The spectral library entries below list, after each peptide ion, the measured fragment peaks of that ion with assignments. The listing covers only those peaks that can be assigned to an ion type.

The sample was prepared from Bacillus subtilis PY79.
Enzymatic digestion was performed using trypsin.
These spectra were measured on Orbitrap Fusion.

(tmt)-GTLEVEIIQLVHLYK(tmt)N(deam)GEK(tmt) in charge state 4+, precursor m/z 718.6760
101.071  3 [immonium Q]
102.055  7 [immonium E]
110.071  14 [immonium H]
136.076  13 [immonium Y]
229.119  4 [int EV]
230.171  39 [whole tag]
242.151  7 [int IQ]
350.219  4 [int LVH]
376.277  50 [y1+]
473.330  4 [a3+]
501.324  6 [b3+]
505.319  9 [y2+]
562.341  38 [y3+]
630.368  35 [b4+]
636.358  4 [int YK(tmt)N(deam)]
677.368  18 [y4+]
729.436  27 [b5+]
749.441  4 [int LYK(tmt)N(deam)]
771.471  4 [int HLYK(tmt)]
858.479  100 [b6+]
886.017  9 [y11-NH3++]
943.567  5 [a7+]
971.563  54 [b7+]
1034.623  9 [y5+]
1084.646  19 [b8+]
1197.687  37 [y6+]
1212.706  10 [b9+]
1310.774  40 [y7+]
1447.835  59 [y8+]
1546.904  27 [y9+]
1659.975  23 [y10+]
1788.046  12 [y11+]
1901.133  9 [y12+]
Probability correct: 99%